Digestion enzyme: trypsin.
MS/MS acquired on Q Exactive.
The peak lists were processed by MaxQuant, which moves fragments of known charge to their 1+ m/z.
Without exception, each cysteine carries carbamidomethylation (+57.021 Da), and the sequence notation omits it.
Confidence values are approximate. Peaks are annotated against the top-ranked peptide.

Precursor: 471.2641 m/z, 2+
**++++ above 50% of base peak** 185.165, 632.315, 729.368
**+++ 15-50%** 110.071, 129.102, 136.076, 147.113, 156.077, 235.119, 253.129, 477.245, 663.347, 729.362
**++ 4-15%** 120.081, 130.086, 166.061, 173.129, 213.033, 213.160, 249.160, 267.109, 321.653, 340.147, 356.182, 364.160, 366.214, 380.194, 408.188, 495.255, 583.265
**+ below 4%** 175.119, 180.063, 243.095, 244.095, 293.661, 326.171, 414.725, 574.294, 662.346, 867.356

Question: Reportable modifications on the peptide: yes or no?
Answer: Negative.

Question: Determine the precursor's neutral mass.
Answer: Neutral mass = 2 × (m/z − 1.00728) = 940.514 Da.

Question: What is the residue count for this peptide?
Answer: Number of residues: 8.

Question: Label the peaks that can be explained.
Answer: y1 +H (156.077) | y2 +P (253.129) | y3 +L (366.214) | y4 +E (495.255) | y5 +H (632.315) | y6 +P (729.368) | y7++ +V (414.725) | b2 +LV (213.160) | y2-H2O (235.119) | y4-H2O (477.245) | y6-H2O++ (356.182) | a2 (185.165) | int. HE (267.109) | int. PHE (364.160) | int. HEL (380.194) | int. PHELP (574.294) | imm H (110.071)

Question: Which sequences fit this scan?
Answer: LVPHELPH
Conf.: confident, 99%
Alternatives: nothing close

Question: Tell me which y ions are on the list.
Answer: y1, y2, y3, y4, y5, y6 and y7.

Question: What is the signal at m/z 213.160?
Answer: m/z 213.160, ion b2, the first 2 residues (LV), charge 1+.